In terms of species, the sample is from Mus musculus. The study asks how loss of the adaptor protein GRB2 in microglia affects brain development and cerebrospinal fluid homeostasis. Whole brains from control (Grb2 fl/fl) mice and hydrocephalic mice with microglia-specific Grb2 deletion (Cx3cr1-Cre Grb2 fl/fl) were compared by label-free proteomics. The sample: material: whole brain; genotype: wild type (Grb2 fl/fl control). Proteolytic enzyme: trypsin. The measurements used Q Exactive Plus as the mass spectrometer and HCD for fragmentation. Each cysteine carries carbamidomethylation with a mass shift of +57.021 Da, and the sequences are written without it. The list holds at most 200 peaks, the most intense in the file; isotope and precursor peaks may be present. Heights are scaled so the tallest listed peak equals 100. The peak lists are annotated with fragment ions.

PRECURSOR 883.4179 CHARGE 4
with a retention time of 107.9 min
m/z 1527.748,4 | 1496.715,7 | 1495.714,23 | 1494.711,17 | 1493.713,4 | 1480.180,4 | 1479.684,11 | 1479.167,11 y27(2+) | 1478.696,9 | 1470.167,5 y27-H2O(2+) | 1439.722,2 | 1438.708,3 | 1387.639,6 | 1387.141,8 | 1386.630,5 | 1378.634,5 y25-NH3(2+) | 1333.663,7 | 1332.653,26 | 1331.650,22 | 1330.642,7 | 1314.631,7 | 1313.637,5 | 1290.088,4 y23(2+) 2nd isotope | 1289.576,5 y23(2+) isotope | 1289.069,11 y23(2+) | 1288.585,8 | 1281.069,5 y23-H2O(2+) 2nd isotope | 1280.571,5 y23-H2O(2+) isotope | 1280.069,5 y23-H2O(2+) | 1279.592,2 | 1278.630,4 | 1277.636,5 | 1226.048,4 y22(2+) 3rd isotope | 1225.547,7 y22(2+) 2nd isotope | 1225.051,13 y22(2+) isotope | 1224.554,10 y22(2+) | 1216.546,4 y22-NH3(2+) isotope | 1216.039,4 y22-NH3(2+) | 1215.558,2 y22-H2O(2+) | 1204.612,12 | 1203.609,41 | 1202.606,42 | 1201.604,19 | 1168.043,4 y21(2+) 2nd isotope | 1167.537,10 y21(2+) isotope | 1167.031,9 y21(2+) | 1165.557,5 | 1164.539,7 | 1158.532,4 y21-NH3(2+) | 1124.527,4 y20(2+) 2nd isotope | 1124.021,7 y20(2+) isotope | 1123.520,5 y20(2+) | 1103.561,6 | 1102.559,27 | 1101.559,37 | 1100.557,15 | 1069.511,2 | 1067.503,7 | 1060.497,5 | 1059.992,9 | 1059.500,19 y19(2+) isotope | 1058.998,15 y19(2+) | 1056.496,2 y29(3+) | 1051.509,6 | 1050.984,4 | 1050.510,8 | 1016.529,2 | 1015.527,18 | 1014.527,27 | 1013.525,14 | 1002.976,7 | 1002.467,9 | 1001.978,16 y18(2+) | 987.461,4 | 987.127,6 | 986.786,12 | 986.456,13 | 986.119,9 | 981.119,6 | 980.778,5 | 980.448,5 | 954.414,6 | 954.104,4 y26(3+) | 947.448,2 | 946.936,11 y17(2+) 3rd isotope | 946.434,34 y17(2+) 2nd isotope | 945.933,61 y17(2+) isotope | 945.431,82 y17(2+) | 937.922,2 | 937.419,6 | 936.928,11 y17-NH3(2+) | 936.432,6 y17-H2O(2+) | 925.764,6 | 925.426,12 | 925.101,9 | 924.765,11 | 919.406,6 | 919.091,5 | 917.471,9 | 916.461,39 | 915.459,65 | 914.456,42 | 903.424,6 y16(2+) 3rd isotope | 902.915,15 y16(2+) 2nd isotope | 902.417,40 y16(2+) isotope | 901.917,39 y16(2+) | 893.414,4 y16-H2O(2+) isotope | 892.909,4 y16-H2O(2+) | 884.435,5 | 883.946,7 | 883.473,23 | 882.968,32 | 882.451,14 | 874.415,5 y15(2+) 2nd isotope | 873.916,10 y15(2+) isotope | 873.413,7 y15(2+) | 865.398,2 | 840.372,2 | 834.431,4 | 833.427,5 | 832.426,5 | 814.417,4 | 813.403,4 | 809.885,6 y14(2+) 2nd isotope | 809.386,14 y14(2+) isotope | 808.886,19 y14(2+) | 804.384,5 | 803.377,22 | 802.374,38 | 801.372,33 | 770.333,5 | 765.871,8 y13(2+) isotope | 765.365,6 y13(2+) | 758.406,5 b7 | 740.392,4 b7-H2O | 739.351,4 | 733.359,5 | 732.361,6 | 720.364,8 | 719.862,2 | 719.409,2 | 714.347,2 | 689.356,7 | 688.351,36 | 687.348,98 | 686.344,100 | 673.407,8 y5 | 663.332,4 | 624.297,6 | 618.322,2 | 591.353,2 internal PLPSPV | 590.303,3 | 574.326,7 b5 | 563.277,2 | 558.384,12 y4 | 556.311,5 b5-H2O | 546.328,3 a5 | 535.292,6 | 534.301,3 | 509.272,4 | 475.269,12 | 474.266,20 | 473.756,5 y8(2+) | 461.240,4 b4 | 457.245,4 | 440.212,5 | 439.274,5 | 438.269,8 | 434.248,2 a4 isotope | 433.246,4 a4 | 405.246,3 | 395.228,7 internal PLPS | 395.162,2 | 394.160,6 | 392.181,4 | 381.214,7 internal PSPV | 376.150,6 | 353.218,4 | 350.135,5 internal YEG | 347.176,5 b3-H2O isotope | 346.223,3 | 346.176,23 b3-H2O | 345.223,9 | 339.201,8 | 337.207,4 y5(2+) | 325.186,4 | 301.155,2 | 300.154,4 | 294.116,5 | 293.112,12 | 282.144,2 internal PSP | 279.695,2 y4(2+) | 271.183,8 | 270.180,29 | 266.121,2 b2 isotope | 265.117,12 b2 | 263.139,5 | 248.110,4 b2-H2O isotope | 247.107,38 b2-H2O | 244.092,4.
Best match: YTVPLPSPVQ(deam)DSENLSGESGSFYEGTDDKVRR (prob. 0.80); or YTVPLPSPVQDSENLSGESGSFYEGTDDKVRR with an M+1 precursor (prob. 0.15)
Source protein: Microtubule-associated protein 2 (Map2, P20357)